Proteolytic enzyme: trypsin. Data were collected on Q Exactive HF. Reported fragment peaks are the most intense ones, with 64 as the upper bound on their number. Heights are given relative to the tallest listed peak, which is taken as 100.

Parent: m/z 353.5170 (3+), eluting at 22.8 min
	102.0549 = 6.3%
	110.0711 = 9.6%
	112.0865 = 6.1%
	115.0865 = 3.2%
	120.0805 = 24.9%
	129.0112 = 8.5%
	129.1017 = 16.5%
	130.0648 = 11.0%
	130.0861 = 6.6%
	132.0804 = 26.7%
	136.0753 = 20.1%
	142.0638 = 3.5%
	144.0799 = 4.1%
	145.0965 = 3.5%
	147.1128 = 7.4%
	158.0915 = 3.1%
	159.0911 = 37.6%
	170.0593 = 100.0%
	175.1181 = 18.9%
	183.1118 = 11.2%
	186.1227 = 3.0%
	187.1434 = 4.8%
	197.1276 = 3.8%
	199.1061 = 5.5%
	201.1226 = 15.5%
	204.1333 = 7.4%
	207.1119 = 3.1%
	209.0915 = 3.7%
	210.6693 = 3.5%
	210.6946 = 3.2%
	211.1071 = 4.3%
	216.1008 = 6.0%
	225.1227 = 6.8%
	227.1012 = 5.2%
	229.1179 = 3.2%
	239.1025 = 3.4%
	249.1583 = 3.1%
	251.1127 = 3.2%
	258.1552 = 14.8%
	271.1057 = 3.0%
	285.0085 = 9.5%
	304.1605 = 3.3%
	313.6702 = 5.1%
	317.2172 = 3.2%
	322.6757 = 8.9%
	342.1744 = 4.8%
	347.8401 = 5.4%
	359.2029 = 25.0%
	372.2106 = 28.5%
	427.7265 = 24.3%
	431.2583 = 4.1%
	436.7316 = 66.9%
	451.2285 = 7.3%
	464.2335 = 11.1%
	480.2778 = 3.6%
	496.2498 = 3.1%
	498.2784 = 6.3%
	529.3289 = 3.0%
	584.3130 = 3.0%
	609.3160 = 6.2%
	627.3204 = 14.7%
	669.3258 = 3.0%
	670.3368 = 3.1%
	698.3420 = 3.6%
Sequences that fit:
* WEVERPSR | secure, 99%
PTMs: none | Calculated mass: 1057.5305 Da | Intensity explained: 40% | Cleavages seen: 6 of 7
Fragment matches: 175.1181 [y1], 359.2029 [y3], 258.1552 [y4^2], 322.6757 [y5^2], 372.2106 [y6^2], 436.7316 [y7^2], 158.0915 [y1-NH3], 342.1744 [y3-NH3], 498.2784 [y4-NH3], 627.3204 [y5-NH3], 313.6702 [y5-H2O^2], 427.7265 [y7-H2O^2], 347.8401 [precursor-NH3^3], 102.0549 [imm. E], 112.0865 [imm. R-NH3], 159.0911 [imm. W]